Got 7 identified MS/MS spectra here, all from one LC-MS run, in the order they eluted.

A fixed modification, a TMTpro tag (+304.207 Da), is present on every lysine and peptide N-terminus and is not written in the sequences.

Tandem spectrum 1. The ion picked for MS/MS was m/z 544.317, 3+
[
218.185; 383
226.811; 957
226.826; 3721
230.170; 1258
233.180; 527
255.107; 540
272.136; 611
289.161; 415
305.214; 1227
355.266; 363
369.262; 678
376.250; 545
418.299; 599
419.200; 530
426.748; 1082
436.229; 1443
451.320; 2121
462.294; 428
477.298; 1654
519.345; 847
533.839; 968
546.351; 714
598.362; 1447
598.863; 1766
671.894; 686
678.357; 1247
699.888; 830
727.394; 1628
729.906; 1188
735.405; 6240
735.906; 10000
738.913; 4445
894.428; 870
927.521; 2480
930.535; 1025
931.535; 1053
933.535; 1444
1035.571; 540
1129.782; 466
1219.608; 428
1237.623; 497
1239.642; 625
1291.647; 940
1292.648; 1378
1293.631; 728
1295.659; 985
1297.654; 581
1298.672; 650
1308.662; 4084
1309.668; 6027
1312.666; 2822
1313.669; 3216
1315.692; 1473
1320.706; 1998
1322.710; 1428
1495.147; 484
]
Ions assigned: 289.161: y(2) | 436.229: y(3) | 678.357: y(5) | 894.428: y(7) | 369.262: b(1)++ | 477.298: b(3)++ | 533.839: b(4)++ | 598.362: b(5)++ | 671.894: b(6)++ | 272.136: y(2)-NH3 | 419.200: y(3)-NH3 | 305.214: whole tag | 598.863: b(5)++ isotope
Candidates, best first:
* KSELEFNR (prob. 0.90)
Calculated mass: 1629.9336 Da | Bonds covered: 5 of 7 | Precursor neutral mass: 1629.929 Da

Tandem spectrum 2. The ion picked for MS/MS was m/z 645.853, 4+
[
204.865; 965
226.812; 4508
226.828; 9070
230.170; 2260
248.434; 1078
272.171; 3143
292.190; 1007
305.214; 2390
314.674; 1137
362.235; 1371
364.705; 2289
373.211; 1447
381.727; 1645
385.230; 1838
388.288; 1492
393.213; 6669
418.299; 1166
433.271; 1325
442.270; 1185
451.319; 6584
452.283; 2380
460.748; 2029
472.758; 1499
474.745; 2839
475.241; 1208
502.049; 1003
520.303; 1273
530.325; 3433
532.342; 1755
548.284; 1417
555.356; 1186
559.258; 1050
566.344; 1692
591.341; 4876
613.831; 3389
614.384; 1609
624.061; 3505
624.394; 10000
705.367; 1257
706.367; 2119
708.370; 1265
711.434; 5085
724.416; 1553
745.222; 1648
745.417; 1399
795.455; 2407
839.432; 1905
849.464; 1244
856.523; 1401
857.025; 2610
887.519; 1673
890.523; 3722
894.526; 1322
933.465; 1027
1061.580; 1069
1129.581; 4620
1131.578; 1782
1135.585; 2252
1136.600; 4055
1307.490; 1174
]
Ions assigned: 451.319: y(1) | 566.344: y(2) | 724.416: y(4) | 795.455: y(5) | 894.526: y(6) | 362.235: b(1) | 530.325: b(3) | 745.417: b(5) | 305.214: whole tag
Candidates, best first:
* GPASQQAIAPTNM(ox)VVATGDK (prob. 0.90)
Calculated mass: 2579.3874 Da | Bonds covered: 8 of 19 | Precursor neutral mass: 2579.383 Da

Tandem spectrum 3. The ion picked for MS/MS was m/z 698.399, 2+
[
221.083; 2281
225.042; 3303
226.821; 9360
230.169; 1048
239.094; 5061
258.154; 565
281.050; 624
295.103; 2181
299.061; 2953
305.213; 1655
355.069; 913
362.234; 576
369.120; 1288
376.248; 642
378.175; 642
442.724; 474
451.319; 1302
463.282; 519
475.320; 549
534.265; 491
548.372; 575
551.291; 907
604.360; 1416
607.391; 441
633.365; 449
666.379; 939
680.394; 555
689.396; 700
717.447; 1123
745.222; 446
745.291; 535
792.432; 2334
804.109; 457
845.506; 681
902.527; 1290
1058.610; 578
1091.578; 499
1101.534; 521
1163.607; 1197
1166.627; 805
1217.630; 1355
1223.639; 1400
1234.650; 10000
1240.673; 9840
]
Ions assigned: 551.291: y(5) | 792.432: y(7) | 362.234: b(1) | 475.320: b(2) | 604.360: b(3) | 717.447: b(4) | 845.506: b(5) | 902.527: b(6) | 1058.610: b(8) | 378.175: y(3)-NH3 | 534.265: y(5)-NH3 | 689.396: precursor-H2O++ | 305.213: whole tag
Candidates, best first:
* GLELQGVGYR (prob. 0.90)
Calculated mass: 1394.7843 Da | Bonds covered: 7 of 9 | Precursor neutral mass: 1394.783 Da

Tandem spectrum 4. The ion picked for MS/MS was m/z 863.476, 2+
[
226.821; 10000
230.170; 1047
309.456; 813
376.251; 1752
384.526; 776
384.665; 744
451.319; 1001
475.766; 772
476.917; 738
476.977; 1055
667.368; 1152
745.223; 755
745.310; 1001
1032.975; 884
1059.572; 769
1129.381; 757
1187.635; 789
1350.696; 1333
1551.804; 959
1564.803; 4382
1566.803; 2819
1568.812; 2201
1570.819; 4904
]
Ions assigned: 1059.572: y(9) | 1187.635: y(10) | 1350.696: y(11) | 376.251: b(1) | 667.368: b(3) | 1551.804: b(11)
Candidates, best first:
* AYQVTTNILNER (prob. 0.90)
Calculated mass: 1724.9382 Da | Bonds covered: 4 of 11 | Precursor neutral mass: 1724.937 Da

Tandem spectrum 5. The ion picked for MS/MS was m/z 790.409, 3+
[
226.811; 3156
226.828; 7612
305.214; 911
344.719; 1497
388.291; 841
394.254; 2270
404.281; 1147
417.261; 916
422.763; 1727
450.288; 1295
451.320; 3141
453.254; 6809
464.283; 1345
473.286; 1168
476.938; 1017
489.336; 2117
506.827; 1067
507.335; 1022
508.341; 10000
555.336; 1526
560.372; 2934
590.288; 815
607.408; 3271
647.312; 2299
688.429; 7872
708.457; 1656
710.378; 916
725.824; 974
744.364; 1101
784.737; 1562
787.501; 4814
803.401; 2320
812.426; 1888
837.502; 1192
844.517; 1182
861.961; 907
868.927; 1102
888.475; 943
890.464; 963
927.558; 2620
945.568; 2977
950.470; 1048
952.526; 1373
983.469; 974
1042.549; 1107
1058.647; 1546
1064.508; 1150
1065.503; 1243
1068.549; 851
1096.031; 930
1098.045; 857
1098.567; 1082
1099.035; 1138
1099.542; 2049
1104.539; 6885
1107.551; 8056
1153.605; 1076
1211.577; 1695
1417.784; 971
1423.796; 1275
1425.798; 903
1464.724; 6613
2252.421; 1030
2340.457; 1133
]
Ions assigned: 590.288: y(5) | 647.312: y(6) | 803.401: y(8) | 950.470: y(9) | 1064.508: y(10) | 1211.577: y(11) | 1464.724: y(14) | 983.469: y(18)++ | 404.281: b(1) | 453.254: b(5)++ | 710.378: b(10)++ | 812.426: b(12)++ | 861.961: b(13)++ | 890.464: b(14)++ | 1098.045: b(18)++ | 888.475: b(5)-NH3 | 1042.549: b(7)-NH3 | 784.737: precursor-NH3+++ | 305.214: whole tag | 1065.503: y(10) isotope
Candidates, best first:
* VTERDPGVFNFGVGATNER (prob. 0.99)
Calculated mass: 2368.2096 Da | Bonds covered: 10 of 18 | Precursor neutral mass: 2368.205 Da
Probable second peptide in the scan: AIAQVGTISANSDETVGK, 3+, precursor 790.44. Ions: 451.320: y(1) | 489.336: b(2) | 508.341: y(2) | 560.372: b(3) | 607.408: y(3) | 688.429: b(4) | 708.457: y(4) | 787.501: b(5) | 837.502: y(5) | 844.517: b(6) | 945.568: b(7) | 952.526: y(6) | 1058.647: b(8) | 1153.605: y(8)

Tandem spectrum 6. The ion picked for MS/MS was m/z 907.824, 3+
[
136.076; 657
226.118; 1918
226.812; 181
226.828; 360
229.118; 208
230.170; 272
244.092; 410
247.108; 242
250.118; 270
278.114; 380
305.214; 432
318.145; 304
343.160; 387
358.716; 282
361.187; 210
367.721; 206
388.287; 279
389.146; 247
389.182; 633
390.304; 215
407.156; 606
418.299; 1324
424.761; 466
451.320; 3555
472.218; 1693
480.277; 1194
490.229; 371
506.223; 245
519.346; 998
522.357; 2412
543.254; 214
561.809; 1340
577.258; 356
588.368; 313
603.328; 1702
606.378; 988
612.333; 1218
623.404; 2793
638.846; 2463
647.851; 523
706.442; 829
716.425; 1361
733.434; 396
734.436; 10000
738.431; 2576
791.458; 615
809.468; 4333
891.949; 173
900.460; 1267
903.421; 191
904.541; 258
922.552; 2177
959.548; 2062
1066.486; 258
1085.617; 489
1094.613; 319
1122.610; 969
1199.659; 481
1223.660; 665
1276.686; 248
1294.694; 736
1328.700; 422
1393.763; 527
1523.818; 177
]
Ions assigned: 451.320: y(1) | 522.357: y(2) | 623.404: y(3) | 738.431: y(4) | 809.468: y(5) | 922.552: y(6) | 1085.617: y(7) | 1199.659: y(8) | 1328.700: y(9) | 418.299: b(1) | 519.346: b(2) | 606.378: b(3) | 734.436: b(4) | 959.548: b(6) | 1122.610: b(7) | 1223.660: b(8) | 1294.694: b(9) | 1393.763: b(10) | 791.458: y(5)-H2O | 904.541: y(6)-H2O | 588.368: b(3)-H2O | 716.425: b(4)-H2O | 1276.686: b(9)-H2O | 390.304: a(1) | 706.442: a(4) | 1094.613: a(7) | 226.118: internal-QP | 229.118: internal-VE | 244.092: internal-EN | 250.118: internal-NY-CO | 278.114: internal-NY | 343.160: internal-VEN | 389.146: internal-ENY-H2O | 389.182: internal-PQY | 407.156: internal-ENY | 490.229: internal-PQYT | 506.223: internal-VENY | 136.076: imm. Y | 305.214: whole tag
Candidates, best first:
* ITSQPQYTAVENYIADTAK (prob. 0.99)
Calculated mass: 2720.4518 Da | Bonds covered: 17 of 18 | Precursor neutral mass: 2720.450 Da

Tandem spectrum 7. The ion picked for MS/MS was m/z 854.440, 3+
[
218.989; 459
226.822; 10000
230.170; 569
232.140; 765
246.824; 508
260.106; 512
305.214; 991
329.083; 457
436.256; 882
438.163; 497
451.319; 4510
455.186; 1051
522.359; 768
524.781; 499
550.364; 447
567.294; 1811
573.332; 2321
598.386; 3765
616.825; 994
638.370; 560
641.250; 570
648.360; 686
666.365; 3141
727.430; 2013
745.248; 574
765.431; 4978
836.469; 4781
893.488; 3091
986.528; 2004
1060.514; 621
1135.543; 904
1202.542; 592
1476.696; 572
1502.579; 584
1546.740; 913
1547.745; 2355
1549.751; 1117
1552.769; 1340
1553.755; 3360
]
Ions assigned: 451.319: y(1) | 598.386: y(2) | 727.430: y(3) | 986.528: y(5) | 436.256: b(1) | 567.294: b(2) | 666.365: b(3) | 765.431: b(4) | 836.469: b(5) | 893.488: b(6) | 1553.755: y(10)-H2O | 638.370: a(3) | 260.106: internal-MQ | 455.186: internal-PNQD | 305.214: whole tag
Candidates, best first:
* MMVVAGPNQDEVMQEFK (prob. 0.99)
Calculated mass: 2560.2985 Da | Bonds covered: 10 of 16 | Precursor neutral mass: 2560.298 Da

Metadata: The sample was prepared from Bdellovibrio bacteriovorus HD100. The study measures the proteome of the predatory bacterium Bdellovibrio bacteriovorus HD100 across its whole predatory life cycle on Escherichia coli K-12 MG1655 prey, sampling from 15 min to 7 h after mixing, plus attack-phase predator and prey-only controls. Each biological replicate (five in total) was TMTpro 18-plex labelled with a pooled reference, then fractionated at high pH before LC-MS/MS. Conditions of this sample: strain: HD100 and K-12 MG1655; material: cell pellet; genotype: wild type; medium: Ca/HEPES buffer. Digestion protease: trypsin. The spectra were recorded on Orbitrap Fusion Lumos.